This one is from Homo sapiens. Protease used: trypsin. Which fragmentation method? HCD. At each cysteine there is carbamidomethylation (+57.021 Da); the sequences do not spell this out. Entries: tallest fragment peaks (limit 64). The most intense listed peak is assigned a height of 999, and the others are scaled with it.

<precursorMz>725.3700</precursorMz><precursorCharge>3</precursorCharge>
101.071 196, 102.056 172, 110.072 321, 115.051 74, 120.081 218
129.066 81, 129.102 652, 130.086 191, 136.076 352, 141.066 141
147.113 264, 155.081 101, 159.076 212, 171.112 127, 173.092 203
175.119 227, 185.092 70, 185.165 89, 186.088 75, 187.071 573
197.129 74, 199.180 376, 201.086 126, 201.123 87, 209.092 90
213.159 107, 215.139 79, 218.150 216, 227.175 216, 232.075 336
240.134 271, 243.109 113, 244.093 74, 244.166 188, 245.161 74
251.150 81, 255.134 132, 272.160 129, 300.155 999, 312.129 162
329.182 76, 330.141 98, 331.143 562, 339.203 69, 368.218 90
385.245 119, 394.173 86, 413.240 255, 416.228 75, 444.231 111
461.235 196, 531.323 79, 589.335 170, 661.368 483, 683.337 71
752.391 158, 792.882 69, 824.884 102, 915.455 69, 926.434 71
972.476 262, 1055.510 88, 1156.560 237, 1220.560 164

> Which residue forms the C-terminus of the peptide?
The residue is lysine (K).

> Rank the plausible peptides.
GEILIGGQSVTM(ox)GYYKNEAK
Probability correct: 90%
Other candidates: none

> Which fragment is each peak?
y(1) = 147.113 | y(2) = 218.150 | y(4) = 461.235 | y(5) = 589.335 | y(6) = 752.391 | y(7) = 915.455 | y(8) = 972.476 | y(10) = 1220.560 | y(15)++ = 824.884 | b(2) = 187.071 | b(3) = 300.155 | b(4) = 413.240 | y(1)-H2O = 129.102 | y(1)-NH3 = 130.086 | y(2)-NH3 = 201.123 | y(3)-H2O = 329.182 | y(9)-CH4SO = 1055.510 | y(10)-CH4SO = 1156.560 | y(15)-CH4SO++ = 792.882 | a(2) = 159.076 | a(3) = 272.160 | a(4) = 385.245 | internal-GGQ = 243.109 | internal-GGQS = 330.141 | immonium Q = 101.071 | immonium E = 102.056 | immonium Y = 136.076